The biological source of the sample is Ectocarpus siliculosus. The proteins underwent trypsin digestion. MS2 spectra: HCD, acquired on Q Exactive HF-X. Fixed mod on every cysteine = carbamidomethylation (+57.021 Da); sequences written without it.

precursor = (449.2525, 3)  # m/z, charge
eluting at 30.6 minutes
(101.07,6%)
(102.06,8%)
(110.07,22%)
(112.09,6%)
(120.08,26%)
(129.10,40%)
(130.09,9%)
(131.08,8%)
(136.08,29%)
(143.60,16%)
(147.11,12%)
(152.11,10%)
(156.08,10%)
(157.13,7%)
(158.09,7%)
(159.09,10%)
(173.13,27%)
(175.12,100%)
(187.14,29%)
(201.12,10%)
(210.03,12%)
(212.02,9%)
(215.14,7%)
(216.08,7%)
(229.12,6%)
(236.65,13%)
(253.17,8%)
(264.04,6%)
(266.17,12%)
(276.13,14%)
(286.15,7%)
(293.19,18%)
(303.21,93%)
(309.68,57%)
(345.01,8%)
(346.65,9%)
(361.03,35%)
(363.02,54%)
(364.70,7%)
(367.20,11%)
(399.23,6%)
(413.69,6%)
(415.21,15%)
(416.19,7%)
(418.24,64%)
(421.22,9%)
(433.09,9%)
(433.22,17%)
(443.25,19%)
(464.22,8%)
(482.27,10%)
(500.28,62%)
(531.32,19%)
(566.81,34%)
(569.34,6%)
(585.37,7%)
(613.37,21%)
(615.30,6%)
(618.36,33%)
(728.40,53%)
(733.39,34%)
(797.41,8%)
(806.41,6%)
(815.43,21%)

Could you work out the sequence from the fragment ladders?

The precursor at m/z 449.2525 with charge 3+ has a neutral mass of 1344.736 Da.

Take water plus a proton (19.018) as the start and read the y series from the C-terminus:
y1 175.12: +156.10 = R
y2 303.21: +128.09 = K
y3 418.24: +115.03 = D
y4 531.32: +113.08 = L/I
y5 618.36: +87.04 = S
y6 733.39: +115.03 = D
MH+ exceeds the last y ion by 612.35, corresponding to an unread stretch

The b series goes from the N-terminus, and its starting value is a proton (1.007):
b? 399.23: +398.22 = an unread stretch
b? 500.28: +101.05 = T
b? 613.37: +113.09 = L/I
b? 728.40: +115.03 = D
b? 815.43: +87.03 = S

Reading, N- to C-terminus: [gap 398.22]TLDSLDKR (unresolved stretches are given as masses). Read L as L or I.

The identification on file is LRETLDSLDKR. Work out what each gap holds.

398.22: LRE, 398.228 by calculation
Whole peptide: calculated 1344.736 Da, measured 1344.736.

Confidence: 0.99
Peak identities: {"102.06": "Imm-E", "112.09": "Imm-R-NH3", "143.60": "y2-NH3^2", "152.11": "y2^2", "158.09": "y1-NH3", "173.13": "int(SL-CO)", "175.12": "y1", "187.14": "int(TL-CO)", "201.12": "int(SL)", "215.14": "int(TL)", "229.12": "int(LD)", "253.17": "b2-NH3", "266.17": "y4^2", "286.15": "int(RE)", "303.21": "y2", "309.68": "y5^2", "364.70": "b6^2", "367.20": "y6^2", "399.23": "b3", "418.24": "y3", "443.25": "precursor-H2O^3", "482.27": "b4-H2O", "500.28": "b4", "531.32": "y4", "585.37": "a5", "613.37": "b5", "618.36": "y5", "728.40": "b6", "733.39": "y6", "797.41": "b7-H2O", "815.43": "b7"}